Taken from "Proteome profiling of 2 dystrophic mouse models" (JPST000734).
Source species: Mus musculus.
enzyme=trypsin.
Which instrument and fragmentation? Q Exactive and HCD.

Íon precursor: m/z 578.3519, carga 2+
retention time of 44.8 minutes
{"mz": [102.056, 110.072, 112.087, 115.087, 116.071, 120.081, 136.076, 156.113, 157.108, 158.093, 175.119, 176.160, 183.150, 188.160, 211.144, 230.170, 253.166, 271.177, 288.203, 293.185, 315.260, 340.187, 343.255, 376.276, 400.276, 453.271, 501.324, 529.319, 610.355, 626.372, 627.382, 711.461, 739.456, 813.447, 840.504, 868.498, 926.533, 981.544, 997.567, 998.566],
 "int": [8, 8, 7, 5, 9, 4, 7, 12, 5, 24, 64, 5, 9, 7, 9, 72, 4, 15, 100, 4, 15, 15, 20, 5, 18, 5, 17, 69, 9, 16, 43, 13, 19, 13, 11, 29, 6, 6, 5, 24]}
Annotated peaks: 175.119 is y1 +R; 288.203 is y2 +L; 627.382 is y5 +PLE; 813.447 is y7 +GE; 343.255 is b1 +(+229.16)-L; 400.276 is b2 +G; 529.319 is b3 +E; 626.372 is b4 +P; 739.456 is b5 +L; 868.498 is b6 +E; 157.108 is y1-H2O; 158.093 is y1-NH3; 271.177 is y2-NH3; 610.355 is y5-NH3; 315.260 is a1; 501.324 is a3; 711.461 is a5; 840.504 is a6; 183.150 is int. PL-CO; 211.144 is int. PL; 340.187 is int. EPL; 453.271 is int. PLEL; 102.056 is Imm-E; 112.087 is Imm-R-NH3; 230.170 is cleaved tag
Best candidate: (+229.16)-LGEPLELR (confidence 0.99)
Mods: a TMT 6/10/11-plex tag on the N-terminus | Chemical formula: C49[13C]4H91N12[15N]O15 | Precursor mass error: +2.6 ppm | Intensity explained: 85% | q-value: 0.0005 | Taxon: Mus musculus | Neutral mass: 1154.689 Da | Order taken from the database: none